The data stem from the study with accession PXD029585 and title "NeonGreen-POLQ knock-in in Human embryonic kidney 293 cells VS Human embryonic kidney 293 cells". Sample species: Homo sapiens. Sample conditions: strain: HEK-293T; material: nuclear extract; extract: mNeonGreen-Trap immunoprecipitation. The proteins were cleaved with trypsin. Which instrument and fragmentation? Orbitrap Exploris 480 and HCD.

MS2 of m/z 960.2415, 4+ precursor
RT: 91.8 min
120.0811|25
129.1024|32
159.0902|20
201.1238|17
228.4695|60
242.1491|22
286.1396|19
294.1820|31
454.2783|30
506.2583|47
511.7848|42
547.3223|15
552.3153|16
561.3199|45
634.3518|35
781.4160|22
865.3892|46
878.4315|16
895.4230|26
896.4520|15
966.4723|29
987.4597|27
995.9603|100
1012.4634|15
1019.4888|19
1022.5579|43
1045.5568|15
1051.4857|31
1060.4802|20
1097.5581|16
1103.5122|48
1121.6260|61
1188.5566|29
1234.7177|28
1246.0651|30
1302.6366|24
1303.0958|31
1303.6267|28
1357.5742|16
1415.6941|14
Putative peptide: LQTTVHTLQVIIDGLSQPESFDFRTDFDKPDFK, high
Elemental formula: C174H265N43O55 | Calculated monoisotopic mass: 3836.9261 Da | Precursor mass error: +2.8 ppm | Explained intensity: 68% | Bonds covered: 14 of 32 | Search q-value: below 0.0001 | Protein match: S1 RNA-binding domain-containing protein 1 (SRBD1, Q8N5C6) | Protein positions: 875-907 | Species: Homo sapiens
Assignments: 995.9603 -> y_16++, 1121.6260 -> b_10+, 1103.5122 -> y_18++, 506.2583 -> y_4+, 561.3199 -> b_10++, 1022.5579 -> b_9+, 511.7848 -> b_9++, 634.3518 -> y_5+, 129.1024 -> y_1-H2O+, 1051.4857 -> y_17-NH3++, 294.1820 -> y_2+, 1246.0651 -> y_21++, 1188.5566 -> y_20++, 1234.7177 -> b_11+, 987.4597 -> y_16-NH3++, 120.0811 -> imm F, 1302.6366 -> y_22++, 242.1491 -> b_2+, 781.4160 -> b_7+, 286.1396 -> internal-IDG, 201.1238 -> internal-TV, 878.4315 -> y_7-H2O+, 552.3153 -> b_10-H2O++, 896.4520 -> y_7+, 1415.6941 -> y_11+